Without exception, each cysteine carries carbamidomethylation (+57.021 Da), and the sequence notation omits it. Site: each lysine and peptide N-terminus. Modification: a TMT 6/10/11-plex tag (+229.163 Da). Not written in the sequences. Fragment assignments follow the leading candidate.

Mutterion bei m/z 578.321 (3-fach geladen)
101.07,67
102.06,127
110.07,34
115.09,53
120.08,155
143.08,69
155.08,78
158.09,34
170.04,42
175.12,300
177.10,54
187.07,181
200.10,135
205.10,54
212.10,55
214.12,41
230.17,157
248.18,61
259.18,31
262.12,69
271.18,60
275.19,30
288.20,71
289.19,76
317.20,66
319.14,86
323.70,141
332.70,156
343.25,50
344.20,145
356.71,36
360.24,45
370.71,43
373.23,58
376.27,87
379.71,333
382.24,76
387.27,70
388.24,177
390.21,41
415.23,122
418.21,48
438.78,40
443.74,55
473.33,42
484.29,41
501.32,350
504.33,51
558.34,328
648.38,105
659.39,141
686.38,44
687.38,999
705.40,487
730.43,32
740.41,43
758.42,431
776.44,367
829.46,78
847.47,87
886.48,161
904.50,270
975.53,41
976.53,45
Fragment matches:
175.12  y1
288.20  y2
387.27  y3
648.38  y5
705.40  y6
776.44  y7
847.47  y8
904.50  y9
975.53  y10
317.20  b1
388.24  b2
501.32  b3
558.34  b4
687.38  b5
758.42  b6
829.46  b7
886.48  b8
158.09  y1-NH3
271.18  y2-NH3
484.29  y4-NH3
740.41  b6-H2O
360.24  a2
473.33  a3
659.39  a5
730.43  a6
115.09  internal AA-CO
143.08  internal AA
177.10  internal GF-CO
187.07  internal GE
200.10  internal AAG
205.10  internal GF
214.12  internal NV
262.12  internal FN
319.14  internal GFN
418.21  internal GFNV
102.06  E immonium
120.08  F immonium
230.17  cleaved tag
976.53  y10 M+1
Best hit: SALGEAAGAAGFNVLR - 99%
Elemental formula: C73[13C]4H126N21[15N]O23; Explained intensity: 76%; Bonds covered: 14 of 15; Residues whose order the peaks leave open: F12-N13

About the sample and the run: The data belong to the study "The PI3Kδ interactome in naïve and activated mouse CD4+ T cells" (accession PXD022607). Species of origin: Mus musculus. Sample conditions: material: CD4+ T cell blasts; extract: streptavidin affinity purification; mixed: p110δ-AviTag vs control pull-down, unstimulated vs TCR-stimulated. Digestion: trypsin. Instrument = Q Exactive Plus; fragmentation = HCD.